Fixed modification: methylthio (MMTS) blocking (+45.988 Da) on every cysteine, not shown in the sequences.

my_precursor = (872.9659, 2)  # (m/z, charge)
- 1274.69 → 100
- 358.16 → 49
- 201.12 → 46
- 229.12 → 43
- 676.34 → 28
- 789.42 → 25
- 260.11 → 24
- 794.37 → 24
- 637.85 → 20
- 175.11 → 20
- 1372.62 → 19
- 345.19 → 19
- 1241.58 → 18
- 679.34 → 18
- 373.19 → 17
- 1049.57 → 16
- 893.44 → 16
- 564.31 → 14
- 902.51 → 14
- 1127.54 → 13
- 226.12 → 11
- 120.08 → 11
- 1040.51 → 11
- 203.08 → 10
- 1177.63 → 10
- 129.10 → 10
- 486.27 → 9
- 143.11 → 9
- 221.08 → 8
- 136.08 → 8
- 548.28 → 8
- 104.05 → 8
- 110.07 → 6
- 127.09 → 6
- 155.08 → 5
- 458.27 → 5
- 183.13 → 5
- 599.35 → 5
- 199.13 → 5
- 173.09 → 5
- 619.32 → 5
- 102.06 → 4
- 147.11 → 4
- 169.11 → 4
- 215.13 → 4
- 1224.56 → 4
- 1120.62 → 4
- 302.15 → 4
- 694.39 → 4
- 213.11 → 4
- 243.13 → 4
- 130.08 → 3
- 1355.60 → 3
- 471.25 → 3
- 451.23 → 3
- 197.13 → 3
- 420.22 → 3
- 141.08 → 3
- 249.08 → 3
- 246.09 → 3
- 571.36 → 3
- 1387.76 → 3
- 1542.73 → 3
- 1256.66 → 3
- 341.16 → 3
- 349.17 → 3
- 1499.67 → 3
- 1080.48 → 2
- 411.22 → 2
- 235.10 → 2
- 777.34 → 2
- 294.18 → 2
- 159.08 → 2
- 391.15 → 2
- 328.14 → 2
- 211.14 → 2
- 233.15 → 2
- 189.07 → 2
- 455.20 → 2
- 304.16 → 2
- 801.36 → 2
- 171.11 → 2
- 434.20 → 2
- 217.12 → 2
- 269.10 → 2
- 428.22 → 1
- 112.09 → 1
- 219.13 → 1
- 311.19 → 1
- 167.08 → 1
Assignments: 1274.69 y14, 358.16 b3, 201.12 a2, 229.12 b2, 676.34 y8, 789.42 y9, 637.85 y14^2, 373.19 internal PGAF, 1049.57 y11, 902.51 y10, 120.08 imm(F), 1177.63 y13, 486.27 internal PGAFI, 548.28 y6, 619.32 y7, 102.06 imm(E), 1120.62 y12, 694.39 y15^2, 471.25 b4, 420.22 y4, 1387.76 y15, 171.11 internal LG, 112.09 imm(R-NH3)
Sequence: DIELPGAFILGAGAASSR
Confidence: 99%
Calculated monoisotopic mass: 1743.9155 Da
Error: +1.0 ppm
Intensity explained: 51%
Backbone bonds with an ion: 12 of 17
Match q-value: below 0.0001
Protein match: C11orf54 homolog (C11orf54, A0A8V0Y7M7)
Organism: Gallus gallus

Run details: Species of origin: Gallus gallus. Recorded for this sample: strain: specific-pathogen-free White Leghorn; material: spleen; time: 4 days post-infection. Proteolytic enzyme: trypsin. The spectra were recorded on Q Exactive.